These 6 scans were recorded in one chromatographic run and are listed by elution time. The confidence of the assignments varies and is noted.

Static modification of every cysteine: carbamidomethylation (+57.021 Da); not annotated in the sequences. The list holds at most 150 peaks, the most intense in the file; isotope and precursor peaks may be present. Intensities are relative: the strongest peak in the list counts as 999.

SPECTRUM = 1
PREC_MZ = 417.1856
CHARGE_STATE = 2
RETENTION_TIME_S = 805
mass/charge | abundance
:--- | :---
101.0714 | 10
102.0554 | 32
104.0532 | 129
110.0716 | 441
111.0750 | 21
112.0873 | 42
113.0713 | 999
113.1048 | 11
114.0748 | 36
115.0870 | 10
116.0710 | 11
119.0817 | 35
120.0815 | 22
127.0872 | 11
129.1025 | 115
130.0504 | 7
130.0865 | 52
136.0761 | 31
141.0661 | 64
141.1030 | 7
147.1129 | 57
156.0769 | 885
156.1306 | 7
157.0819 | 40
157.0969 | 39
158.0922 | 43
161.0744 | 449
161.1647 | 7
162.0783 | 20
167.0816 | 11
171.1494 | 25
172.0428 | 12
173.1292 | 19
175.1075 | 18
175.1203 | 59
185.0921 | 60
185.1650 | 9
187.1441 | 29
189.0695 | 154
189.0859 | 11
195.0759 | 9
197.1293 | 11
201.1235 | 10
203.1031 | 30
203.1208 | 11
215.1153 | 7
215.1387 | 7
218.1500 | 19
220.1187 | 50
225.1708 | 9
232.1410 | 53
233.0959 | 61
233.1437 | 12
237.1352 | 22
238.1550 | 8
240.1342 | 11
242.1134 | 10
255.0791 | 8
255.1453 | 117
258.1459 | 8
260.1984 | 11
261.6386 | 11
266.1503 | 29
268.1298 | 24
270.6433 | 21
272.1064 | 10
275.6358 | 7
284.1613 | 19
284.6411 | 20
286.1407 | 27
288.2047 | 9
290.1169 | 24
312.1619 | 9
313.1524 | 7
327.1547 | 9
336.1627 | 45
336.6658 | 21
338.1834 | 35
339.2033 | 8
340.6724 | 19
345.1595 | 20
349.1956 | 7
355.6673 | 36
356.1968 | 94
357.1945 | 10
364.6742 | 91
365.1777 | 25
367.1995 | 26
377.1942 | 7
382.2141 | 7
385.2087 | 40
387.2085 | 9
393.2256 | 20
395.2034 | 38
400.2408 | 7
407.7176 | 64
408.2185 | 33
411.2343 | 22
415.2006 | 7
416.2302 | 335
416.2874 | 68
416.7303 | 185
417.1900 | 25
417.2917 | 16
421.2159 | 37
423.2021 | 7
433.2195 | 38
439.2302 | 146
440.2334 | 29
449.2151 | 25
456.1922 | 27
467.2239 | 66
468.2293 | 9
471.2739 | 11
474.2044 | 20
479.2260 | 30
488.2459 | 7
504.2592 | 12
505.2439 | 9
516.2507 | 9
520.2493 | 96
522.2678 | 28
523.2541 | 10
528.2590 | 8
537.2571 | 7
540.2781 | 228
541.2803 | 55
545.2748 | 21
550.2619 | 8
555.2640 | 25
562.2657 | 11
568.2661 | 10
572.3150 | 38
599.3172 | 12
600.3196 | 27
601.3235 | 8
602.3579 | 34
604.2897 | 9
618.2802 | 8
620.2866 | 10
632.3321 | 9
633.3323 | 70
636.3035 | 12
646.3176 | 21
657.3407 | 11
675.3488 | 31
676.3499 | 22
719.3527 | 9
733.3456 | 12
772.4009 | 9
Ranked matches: unidentified

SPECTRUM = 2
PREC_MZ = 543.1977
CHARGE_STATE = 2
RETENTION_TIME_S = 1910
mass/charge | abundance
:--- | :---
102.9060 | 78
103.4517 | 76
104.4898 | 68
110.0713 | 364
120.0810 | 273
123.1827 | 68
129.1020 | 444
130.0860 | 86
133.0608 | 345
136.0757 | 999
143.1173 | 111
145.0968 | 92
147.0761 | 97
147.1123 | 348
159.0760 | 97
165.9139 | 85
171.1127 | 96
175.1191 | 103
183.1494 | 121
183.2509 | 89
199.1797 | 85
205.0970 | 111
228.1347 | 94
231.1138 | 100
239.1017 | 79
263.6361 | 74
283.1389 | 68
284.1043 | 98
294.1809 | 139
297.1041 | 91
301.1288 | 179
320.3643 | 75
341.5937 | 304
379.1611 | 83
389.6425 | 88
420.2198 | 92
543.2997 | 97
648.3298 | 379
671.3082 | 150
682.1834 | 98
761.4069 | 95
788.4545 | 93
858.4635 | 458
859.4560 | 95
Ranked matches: unidentified

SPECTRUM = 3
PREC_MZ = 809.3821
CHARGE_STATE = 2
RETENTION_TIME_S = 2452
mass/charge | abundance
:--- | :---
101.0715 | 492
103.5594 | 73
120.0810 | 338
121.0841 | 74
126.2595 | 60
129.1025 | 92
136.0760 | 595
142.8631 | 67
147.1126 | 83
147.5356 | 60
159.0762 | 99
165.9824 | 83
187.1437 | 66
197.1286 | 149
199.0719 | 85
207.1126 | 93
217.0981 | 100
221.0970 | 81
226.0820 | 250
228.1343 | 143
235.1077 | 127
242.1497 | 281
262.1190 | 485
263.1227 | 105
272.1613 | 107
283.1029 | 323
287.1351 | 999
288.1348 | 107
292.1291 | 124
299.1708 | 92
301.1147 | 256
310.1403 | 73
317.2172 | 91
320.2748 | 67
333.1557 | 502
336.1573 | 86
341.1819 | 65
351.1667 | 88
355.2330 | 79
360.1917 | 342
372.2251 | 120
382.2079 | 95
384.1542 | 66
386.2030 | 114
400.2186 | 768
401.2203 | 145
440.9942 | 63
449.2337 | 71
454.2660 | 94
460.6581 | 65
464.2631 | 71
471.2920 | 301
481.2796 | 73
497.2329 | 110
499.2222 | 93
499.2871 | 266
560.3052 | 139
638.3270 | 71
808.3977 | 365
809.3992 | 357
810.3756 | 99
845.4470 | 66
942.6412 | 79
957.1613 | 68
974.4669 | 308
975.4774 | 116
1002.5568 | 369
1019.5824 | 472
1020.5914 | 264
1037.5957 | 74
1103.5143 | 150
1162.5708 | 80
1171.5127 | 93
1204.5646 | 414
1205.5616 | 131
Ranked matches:
#1 ENGLTEDEAVNEGLK (prob. 0.95)
Marked peaks: 1204.5646 = y11 | 283.1029 = b3-H2O | 974.4669 = y9 | 301.1147 = b3 | 226.0820 = b2-H2O | 1103.5143 = y10 | 560.3052 = y5 | 1205.5616 = y11 iso1 | 975.4774 = y9 iso1 | 497.2329 = b5-H2O | 129.1025 = y1-H2O | 317.2172 = y3 | 147.1126 = y1

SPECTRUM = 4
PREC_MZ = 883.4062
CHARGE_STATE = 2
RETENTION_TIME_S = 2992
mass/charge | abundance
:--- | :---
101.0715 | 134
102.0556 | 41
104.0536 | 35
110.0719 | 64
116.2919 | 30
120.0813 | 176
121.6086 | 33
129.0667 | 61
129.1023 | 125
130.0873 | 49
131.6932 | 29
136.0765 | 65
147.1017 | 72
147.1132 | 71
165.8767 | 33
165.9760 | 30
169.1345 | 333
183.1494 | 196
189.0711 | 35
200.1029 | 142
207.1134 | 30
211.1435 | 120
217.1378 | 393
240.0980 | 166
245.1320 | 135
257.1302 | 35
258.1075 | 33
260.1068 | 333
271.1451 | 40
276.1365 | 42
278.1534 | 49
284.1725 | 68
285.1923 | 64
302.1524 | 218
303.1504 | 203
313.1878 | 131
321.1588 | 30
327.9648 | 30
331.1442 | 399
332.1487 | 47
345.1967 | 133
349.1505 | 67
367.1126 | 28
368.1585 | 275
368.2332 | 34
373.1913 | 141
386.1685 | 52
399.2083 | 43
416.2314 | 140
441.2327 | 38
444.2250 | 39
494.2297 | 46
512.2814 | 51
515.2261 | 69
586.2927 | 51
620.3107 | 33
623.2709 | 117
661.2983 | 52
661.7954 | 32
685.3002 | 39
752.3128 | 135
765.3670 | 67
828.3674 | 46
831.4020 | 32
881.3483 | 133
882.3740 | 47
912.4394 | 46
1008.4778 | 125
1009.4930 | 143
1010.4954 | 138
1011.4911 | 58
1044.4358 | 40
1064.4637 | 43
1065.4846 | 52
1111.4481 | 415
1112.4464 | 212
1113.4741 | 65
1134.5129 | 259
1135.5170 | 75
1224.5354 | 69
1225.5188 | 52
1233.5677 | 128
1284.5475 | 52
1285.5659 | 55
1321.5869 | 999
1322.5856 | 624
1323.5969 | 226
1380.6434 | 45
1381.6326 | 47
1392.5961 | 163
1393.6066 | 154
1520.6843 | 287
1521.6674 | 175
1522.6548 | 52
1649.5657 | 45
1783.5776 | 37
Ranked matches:
#1 EQQFVSESFGDDLHK (prob. 0.98)
Marked peaks: 368.1585 = b3-H2O | 1134.5129 = y10 | 120.0813 = Imm-F | 240.0980 = b2-H2O | 101.0715 = Imm-Q | 1233.5677 = y11 | 129.1023 = y1-H2O | 1135.5170 = y10 iso1 | 147.1132 = y1 | 515.2261 = b4-H2O | 284.1725 = y2 | 110.0719 = Imm-H | 386.1685 = b3 | 512.2814 = y4 | 130.0873 = y1-NH3 | 1380.6434 = y12 | 1064.4637 = b9-H2O | 102.0556 = a1 | 258.1075 = b2 | 831.4020 = y7
Probably mixed in: IMGAAPITEEEESEMK, 2+, precursor 882.91. Ions: 245.1320 = b2 | 278.1534 = y2 | 302.1524 = b3 | 373.1913 = b4 | 494.2297 = y4 | 623.2709 = y5 | 752.3128 = y6 | 1111.4481 = y9 | 1224.5354 = y10 | 1321.5869 = y11 | 1520.6843 = y14

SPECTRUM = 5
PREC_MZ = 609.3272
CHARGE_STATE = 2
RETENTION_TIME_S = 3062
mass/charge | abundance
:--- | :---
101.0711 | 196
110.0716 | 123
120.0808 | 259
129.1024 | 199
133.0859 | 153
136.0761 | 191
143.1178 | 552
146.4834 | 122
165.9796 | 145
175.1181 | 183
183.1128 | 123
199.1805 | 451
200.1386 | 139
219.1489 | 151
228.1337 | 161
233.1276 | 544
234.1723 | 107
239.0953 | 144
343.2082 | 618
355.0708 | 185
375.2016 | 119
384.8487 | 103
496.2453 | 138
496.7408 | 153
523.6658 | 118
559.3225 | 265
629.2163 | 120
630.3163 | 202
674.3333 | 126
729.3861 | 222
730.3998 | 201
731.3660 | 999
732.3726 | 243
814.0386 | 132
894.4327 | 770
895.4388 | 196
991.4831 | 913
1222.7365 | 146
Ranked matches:
#1 LIPYGDAEALR (prob. 0.85)
#2 other (prob. 0.15)
Marked peaks: 731.3660 = y7 | 991.4831 = y9 | 894.4327 = y8 | 199.1805 = a2 | 559.3225 = y5 | 732.3726 = y7 iso1 | 895.4388 = y8 iso1 | 136.0761 = Imm-Y | 175.1181 = y1 | 496.2453 = y9(2+)

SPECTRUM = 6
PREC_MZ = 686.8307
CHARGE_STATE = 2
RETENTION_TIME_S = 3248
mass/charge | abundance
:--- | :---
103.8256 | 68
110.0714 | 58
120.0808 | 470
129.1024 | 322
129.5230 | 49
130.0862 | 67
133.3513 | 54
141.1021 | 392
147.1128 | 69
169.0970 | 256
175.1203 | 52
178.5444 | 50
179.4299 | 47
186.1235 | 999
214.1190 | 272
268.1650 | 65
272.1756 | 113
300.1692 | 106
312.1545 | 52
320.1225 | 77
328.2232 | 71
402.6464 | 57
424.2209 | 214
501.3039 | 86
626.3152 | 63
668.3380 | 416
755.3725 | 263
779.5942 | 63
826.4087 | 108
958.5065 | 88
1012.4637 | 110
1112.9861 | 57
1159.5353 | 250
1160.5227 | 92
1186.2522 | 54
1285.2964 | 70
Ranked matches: unidentified

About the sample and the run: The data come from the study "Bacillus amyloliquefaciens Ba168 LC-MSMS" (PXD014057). Taxonomy: Bacillus amyloliquefaciens. Shotgun proteomic profiling of the secreted proteins of the biocontrol strain Bacillus amyloliquefaciens Ba168 to identify antimicrobial proteins active against apple blue mold (Penicillium expansum). A single culture supernatant protein sample was analysed; no comparative groups. Culture supernatant proteins precipitated with ammonium sulfate, FASP digestion with trypsin, C18 desalting; nanoLC-MS/MS on C18 (60 min gradient) with Q Exactive, positive mode, data-dependent top10 HCD. Experimental condition: strain: Ba168 (CGMCC 6462); material: culture supernatant proteins; medium: inorganic nitrogen medium (glucose, ammonium sulfate); time: 72 h; extract: ammonium sulfate precipitate, tryptic digest. The proteins were cleaved with trypsin. The measurements were made on Q Exactive.